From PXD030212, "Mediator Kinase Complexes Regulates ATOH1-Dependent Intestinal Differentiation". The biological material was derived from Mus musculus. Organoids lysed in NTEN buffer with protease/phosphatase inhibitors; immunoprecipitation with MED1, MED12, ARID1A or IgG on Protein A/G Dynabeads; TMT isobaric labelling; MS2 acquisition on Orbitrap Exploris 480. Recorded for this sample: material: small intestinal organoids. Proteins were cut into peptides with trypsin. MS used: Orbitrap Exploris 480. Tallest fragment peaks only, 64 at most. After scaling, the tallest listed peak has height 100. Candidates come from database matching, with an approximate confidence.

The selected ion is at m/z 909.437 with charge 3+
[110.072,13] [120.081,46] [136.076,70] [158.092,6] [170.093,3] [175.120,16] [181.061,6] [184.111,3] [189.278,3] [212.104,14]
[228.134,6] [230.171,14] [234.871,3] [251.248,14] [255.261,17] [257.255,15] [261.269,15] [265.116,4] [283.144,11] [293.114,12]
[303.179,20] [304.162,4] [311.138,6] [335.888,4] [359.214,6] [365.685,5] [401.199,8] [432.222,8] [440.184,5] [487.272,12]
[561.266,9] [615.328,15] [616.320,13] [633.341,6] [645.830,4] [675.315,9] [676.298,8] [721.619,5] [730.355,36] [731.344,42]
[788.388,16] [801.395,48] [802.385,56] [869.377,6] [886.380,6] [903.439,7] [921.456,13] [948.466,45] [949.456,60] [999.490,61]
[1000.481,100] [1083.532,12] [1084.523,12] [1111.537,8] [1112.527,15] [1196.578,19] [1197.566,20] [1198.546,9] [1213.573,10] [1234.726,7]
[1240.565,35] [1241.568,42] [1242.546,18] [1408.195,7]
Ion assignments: Imm-F 120.081 | Imm-Y 136.076 | y(1)-NH3 158.092 | y(1) 175.120 | PN-CO internal 184.111 | PN internal 212.104 | LN internal 228.134 | tag ion 230.171 | FY-CO internal 283.144 | YE internal 293.114 | y(2) 303.179 | FY internal 311.138 | b(1) 359.214 | y(3) 432.222 | FYE internal 440.184 | b(2) 487.272 | y(4) 561.266 | b(3) 616.320 | y(5) 675.315 | b(4) 730.355 | y(6) 788.388 | b(5) 801.395 | parent-H2O(3+) 903.439 | b(6) 948.466 | y(8) 999.490 | a(7) 1083.532 | b(7) 1111.537 | y(10)-CH4SO 1196.578 | b(8) 1240.565 | b(8) 13C 1241.568 | y(10)-H2O 1242.546
Peptide call: (tmt)-EQQ(deam)NAFYEILNM(ox)PNLNEEQR (prob. 0.50); alternatively (tmt)-EQQN(deam)AFYEILNM(ox)PNLNEEQR (prob. 0.50)
The fragments leave the site open.
Source protein: Immunoglobulin G-binding protein A (spa, P38507); Protein's organism: Staphylococcus aureus